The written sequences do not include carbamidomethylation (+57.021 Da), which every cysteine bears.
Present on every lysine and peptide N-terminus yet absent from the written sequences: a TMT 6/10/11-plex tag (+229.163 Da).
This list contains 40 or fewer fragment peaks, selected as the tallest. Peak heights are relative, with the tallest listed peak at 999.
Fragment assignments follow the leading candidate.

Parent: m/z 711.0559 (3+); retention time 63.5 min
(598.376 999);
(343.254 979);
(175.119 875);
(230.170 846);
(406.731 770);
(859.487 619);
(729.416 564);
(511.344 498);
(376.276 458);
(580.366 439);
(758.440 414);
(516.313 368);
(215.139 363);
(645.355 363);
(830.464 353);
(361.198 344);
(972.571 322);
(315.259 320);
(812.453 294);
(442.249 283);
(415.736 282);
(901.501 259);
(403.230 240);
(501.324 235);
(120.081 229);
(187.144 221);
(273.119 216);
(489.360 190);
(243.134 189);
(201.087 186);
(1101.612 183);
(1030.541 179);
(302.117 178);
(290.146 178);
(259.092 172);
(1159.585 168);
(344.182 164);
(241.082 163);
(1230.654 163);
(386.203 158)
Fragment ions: {"y1": 175.119, "y2": 290.146, "y3": 403.230, "y4": 516.313, "y5": 645.355, "y6": 758.440, "y7": 859.487, "y8": 972.571, "y9": 1101.612, "y10": 1230.654, "b1": 343.254, "b3": 511.344, "b4": 598.376, "b5": 729.416, "b6": 830.464, "b7": 901.501, "b8": 1030.541, "b9": 1159.585, "y2-NH3": 273.119, "y3-NH3": 386.203, "b4-H2O": 580.366, "b6-H2O": 812.453, "a1": 315.259, "internal-LT-CO": 187.144, "internal-AE": 201.087, "internal-LT": 215.139, "internal-EE-H2O": 241.082, "internal-EL": 243.134, "internal-EE": 259.092, "internal-ELT": 344.182, "whole tag": 230.170}
Possible identities:
  IPASMTAEELTLEILDR (99%)
Modifications: only the fixed ones
Molecular formula: C90[13C]4H160N21[15N]O31S
Theoretical neutral mass: 2130.1445 Da
Matched intensity: 79%
Bonds covered: 15 of 16
Measured neutral mass: 2130.146 Da
Order not shown by the fragments: P2-A3

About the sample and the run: Source species: Rattus norvegicus. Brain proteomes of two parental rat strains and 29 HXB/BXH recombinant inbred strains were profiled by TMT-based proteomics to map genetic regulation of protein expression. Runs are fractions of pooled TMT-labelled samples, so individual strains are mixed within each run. Experimental condition: material: whole brain. The digestion used trypsin. Run on Orbitrap Fusion, fragmented with HCD.